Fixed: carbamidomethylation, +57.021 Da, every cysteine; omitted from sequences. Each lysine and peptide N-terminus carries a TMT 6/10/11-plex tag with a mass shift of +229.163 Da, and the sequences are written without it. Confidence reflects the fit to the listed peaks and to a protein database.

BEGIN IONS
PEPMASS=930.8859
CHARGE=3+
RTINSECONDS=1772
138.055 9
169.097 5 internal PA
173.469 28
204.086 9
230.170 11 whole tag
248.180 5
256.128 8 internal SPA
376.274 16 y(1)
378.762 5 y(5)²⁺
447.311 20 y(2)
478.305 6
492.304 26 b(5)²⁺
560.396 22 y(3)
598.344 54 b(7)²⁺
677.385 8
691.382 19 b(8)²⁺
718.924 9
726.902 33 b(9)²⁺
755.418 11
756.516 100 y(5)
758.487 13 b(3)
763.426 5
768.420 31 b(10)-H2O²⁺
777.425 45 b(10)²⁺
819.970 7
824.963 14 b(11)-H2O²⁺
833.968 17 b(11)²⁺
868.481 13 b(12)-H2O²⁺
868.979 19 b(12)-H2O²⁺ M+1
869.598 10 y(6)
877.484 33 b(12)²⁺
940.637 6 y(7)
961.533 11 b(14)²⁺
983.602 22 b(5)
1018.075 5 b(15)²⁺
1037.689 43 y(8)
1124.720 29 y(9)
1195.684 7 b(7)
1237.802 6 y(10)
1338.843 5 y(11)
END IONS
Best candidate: GKNPQPDWATISPALPVLAK (0.99)
PTMs: only the fixed ones
Formula: C121[13C]12H215N28[15N]3O33
Calculated mass: 2789.6412 Da
Precursor error: -1.9 ppm
Bond coverage: 14 of 19
Protein: Importin subunit alpha (CTHT_0052900, G0SDT2)
Position in protein: 239-258
Species: Chaetomium thermophilum
Order not shown by the fragments: G1-N3, P4-Q5, P6-D7, P16-V17

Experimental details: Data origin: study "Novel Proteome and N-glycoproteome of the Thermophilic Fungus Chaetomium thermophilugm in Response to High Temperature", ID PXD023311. Source organism: Thermochaetoides thermophila. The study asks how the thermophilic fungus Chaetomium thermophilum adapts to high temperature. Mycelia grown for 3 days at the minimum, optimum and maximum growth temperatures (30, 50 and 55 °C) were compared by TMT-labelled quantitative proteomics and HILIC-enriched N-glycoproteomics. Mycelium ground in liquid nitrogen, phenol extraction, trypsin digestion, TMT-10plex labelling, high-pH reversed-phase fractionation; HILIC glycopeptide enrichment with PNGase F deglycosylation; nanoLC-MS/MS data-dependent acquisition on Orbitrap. Sample details: strain: CGMCC 3.17990; material: mycelium; medium: CCM medium; time: 3 days growth; temperature: 30, 50 and 55 °C mixed in one TMT set; fraction: 7. Digestion: trypsin. Spectra were recorded on Q Exactive Plus using HCD fragmentation.